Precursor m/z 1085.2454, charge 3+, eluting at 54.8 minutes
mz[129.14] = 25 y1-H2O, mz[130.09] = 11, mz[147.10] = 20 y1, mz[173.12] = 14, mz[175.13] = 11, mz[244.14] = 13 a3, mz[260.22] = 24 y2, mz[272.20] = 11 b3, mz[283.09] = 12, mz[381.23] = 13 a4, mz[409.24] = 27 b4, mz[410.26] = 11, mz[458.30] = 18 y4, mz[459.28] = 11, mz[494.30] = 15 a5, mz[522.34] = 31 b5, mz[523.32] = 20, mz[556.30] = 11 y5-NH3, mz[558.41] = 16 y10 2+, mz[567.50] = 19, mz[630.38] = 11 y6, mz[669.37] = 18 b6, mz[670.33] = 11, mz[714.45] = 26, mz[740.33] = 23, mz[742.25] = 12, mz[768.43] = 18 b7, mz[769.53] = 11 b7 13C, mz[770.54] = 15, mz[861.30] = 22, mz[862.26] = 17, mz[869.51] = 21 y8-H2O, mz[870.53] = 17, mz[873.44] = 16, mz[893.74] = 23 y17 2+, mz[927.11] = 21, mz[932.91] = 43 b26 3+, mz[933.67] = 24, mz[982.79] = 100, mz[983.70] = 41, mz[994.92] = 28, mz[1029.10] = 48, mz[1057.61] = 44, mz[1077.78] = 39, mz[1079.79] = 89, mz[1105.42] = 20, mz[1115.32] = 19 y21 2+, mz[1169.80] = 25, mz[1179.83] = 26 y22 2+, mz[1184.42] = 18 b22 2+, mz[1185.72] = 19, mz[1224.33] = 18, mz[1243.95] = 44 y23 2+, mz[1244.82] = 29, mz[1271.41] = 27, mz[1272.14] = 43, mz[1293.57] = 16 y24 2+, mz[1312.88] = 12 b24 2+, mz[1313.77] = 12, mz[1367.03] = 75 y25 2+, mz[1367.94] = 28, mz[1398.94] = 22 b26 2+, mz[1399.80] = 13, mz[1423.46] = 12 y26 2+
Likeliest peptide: LASHIFVKEISQDSLAARDGN(deam)IQEGDVVLK
Probability: 55%
Next best: LASHIFVKEISQ(deam)DSLAARDGNIQEGDVVLK - 15%; LASHIFVKEISQDSLAARDGNIQ(deam)EGDVVLK - 5%

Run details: This one is from Mus musculus. The protease here was trypsin. Which instrument and fragmentation? Orbitrap Fusion and HCD. Low-resolution MS/MS; allow 0.5 m/z on fragment masses.